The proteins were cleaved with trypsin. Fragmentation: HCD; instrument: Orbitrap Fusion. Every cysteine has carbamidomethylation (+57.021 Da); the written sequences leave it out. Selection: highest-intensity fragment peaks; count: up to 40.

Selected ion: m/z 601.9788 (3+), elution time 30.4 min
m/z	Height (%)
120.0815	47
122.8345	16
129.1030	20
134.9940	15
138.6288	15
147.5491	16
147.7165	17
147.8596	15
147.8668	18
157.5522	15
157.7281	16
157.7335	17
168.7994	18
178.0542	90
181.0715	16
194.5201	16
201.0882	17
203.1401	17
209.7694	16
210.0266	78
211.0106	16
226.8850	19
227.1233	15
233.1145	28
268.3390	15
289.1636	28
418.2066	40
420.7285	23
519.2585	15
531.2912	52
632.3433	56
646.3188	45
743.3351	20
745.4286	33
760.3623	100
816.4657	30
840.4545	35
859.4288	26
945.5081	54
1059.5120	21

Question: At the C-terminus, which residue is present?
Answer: R (arginine).

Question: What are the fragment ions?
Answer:
289.1636  y2
418.2066  y3
531.2912  y4
646.3188  y5
760.3623  y6
859.4288  y7
1059.5120  y9
519.2585  b4
632.3433  b5
745.4286  b6
816.4657  b7
945.5081  b8
743.3351  y6-17
201.0882  int. AE
120.0815  imm. F

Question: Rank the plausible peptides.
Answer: KFDQLIAEVNDIENR [firm]

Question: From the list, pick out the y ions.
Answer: y2, y3, y4, y5, y6, y7 and y9.

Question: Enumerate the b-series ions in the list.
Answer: b4, b5, b6, b7 and b8.